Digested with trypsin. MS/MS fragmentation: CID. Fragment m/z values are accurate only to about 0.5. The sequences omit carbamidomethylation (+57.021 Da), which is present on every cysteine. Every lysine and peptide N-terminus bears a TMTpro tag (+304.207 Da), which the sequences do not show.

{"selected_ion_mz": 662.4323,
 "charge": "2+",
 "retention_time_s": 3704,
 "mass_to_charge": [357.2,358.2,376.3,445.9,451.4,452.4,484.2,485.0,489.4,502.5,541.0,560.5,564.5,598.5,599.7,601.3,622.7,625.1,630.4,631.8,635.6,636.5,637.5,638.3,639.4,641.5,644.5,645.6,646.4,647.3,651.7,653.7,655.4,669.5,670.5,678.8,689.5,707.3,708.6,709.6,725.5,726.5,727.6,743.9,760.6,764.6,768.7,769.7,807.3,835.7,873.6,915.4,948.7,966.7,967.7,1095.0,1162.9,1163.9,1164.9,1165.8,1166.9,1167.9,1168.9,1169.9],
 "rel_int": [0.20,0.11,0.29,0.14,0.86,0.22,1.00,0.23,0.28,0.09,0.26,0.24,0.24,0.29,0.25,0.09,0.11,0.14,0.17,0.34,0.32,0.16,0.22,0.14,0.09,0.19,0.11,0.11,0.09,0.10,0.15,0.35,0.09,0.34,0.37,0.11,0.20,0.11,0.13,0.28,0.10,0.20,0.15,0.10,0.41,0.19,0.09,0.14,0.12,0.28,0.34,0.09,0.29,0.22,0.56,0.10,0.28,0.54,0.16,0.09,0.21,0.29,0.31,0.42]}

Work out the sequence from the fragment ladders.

The precursor at m/z 662.4323, charge 2+, has a neutral mass of 1322.850 Da.

y ions, from the C-terminus, starting at water plus a proton (19.018):
y1 451.4: +432.4 = K(+304.21)
y2 564.5: +113.1 = L/I
y3 635.6: +71.1 = A
y4 764.6: +129.0 = E
y5 835.7: +71.1 = A
y6 948.7: +113.0 = L/I
Spacing between the final y ion and MH+: 375.2 = A with the terminal +304.21

b series (read from the N-terminus; start 1.007, a proton):
b1 376.3: +375.3 = A with the terminal +304.21
b2 489.4: +113.1 = L/I
b3 560.5: +71.1 = A
b4 689.5: +129.0 = E
b5 760.6: +71.1 = A
b6 873.6: +113.0 = L/I
(MH+ - H2O) less the final b ion: 432.2 = K(+304.21)

So the match is ALAEALK, and its mass works out to 1322.842 Da. The ladders do not distinguish L from I.

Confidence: fairly confident, 90%
Could also be: AIAEAIK, doubtful, 5%
Fragment assignments, taking the likeliest candidate: 376.3: b1+ | 451.4: y1+ | 452.4: y1+ iso1 | 489.4: b2+ | 560.5: b3+ | 564.5: y2+ | 635.6: y3+ | 636.5: y3+ iso1 | 653.7: p-H2O++ | 689.5: b4+ | 760.6: b5+ | 764.6: y4+ | 835.7: y5+ | 873.6: b6+ | 948.7: y6+